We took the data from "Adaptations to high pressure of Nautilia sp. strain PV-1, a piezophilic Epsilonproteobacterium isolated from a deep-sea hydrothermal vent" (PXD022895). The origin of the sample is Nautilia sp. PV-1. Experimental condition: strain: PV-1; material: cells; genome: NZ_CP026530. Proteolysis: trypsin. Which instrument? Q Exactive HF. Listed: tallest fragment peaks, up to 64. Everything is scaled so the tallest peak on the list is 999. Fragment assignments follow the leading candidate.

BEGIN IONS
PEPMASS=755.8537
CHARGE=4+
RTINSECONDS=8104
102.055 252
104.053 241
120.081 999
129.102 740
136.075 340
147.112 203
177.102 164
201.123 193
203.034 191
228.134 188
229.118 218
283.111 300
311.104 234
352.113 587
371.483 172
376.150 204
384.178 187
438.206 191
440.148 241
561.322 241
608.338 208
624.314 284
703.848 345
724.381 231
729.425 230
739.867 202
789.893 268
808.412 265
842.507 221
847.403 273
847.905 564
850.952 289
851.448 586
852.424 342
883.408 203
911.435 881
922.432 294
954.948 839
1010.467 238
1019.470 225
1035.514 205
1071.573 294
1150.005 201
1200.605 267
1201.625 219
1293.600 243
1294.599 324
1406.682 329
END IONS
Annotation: imm E 102.055; imm M 104.053; imm F 120.081; b6+ 624.314; y12++ 703.848; y14++ 789.893; y15++ 847.403; b8+ 852.424; y17++ 911.435; y8+ 922.432; y18++ 954.948; y19-H2O++ 1010.467; y19++ 1019.470; y9+ 1035.514; y11+ 1293.600; y11+ isotope 1294.599; y12+ 1406.682
Likeliest peptide: SKGFGFVEMESGADTAIEELDGKDFQGR
Confidence in the match: good
Competing matches: nothing close
Formula: C130H198N34O47S
Mass error: -0.4 ppm
Intensity explained: 43%
Bond coverage: 11 of 27
Source protein: RNA-binding protein (NAMH_1338, B9L5U3)
Residues: 42-69
Order not fixed by the main ion series: S1-F6, V7-E8, G12-A13, T15-A16, D21-R28